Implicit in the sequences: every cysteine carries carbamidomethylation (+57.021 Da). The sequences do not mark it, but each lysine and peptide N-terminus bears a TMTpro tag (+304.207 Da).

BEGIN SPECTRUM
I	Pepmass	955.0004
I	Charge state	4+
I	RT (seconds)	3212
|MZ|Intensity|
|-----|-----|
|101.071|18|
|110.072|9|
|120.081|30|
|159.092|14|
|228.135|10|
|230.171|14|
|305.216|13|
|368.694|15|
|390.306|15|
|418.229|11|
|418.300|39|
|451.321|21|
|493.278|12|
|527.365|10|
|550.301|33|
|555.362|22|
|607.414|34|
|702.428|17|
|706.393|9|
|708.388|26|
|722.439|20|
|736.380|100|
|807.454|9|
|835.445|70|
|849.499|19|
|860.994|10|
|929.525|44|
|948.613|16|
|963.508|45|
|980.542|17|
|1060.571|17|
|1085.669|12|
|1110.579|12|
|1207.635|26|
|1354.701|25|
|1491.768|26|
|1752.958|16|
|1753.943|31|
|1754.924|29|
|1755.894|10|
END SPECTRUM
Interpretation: GMGWVQFSSQEELQNALQQEHHIIDGVK
Assignment confidence: very likely
Mods: only the fixed ones
Molecular formula: C156[13C]14H264N42[15N]4O51S
Monoisotopic mass: 3815.9550 Da
Share of listed intensity explained: 58%
Backbone bonds with an ion: 12 of 27
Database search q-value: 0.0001
Source protein: SRA stem-loop-interacting RNA-binding protein, mitochondrial (Slirp, Q9D8T7)
Location: 61-88
Organism: Mus musculus
Order not fixed by the main ion series: G1-M2, S8-A16, L17-H21, G26-V27
Annotated peaks: 101.071 imm. Q, 110.072 imm. H, 120.081 imm. F, 159.092 imm. W, 228.135 internal VQ, 305.216 intact tag, 451.321 y1, 493.278 b2, 550.301 b3, 607.414 y3, 708.388 a4, 722.439 y4, 736.380 b4, 807.454 a5, 835.445 b5, 860.994 y12^2, 948.613 y6, 963.508 b6, 1085.669 y7, 1110.579 b7, 1491.768 y23^2

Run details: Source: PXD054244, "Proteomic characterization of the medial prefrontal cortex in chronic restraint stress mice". This sample is of Mus musculus origin. The proteins underwent trypsin digestion. What were the spectra measured on? Orbitrap Fusion Lumos.